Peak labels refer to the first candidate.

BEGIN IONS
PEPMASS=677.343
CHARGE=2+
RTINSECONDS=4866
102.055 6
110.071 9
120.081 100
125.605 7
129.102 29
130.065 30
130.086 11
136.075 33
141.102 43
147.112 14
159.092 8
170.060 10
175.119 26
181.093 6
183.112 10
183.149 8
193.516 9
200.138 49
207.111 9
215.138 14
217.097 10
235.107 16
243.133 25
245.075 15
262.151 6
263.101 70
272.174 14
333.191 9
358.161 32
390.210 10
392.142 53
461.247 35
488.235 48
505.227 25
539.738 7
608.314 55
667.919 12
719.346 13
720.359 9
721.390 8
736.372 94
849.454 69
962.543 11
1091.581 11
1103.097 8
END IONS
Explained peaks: 120.08 imm. F | 736.37 y6 | 263.10 b2 | 849.45 y7 | 608.31 y5 | 392.14 b3 | 461.25 y4 | 358.16 int DEL | 175.12 y1 | 505.23 b4 | 243.13 int EL | 235.11 a2 | 245.08 int DE | 215.14 int EL-CO | 719.35 y6-NH3 | 1091.58 y9 | 962.54 y8 | 390.21 y3 | 102.06 imm. E | 262.15 y2
Likeliest peptide: FDELLQFAQSR
Match confidence: 99%
PTMs: none | Elemental formula: C61H92N16O19 | Calculated mass: 1352.6725 Da | Matched intensity: 63% | Bonds covered: 9 of 10 | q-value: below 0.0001 | From protein: Vacuolar protein sorting-associated protein 16 (VPS16, Q03308) | Protein's organism: Saccharomyces cerevisiae | Neutral mass: 1352.671 Da

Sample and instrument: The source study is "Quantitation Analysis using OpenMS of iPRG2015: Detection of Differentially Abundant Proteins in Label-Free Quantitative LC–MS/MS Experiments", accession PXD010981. organism=Saccharomyces cerevisiae. Sample details: strain: S288c (ATCC 204508); material: tryptic digest of whole cells with spiked-in protein digests; spike-in mixture: sample 1. Proteins were cut into peptides with trypsin. Instrument = Q Exactive; fragmentation = HCD.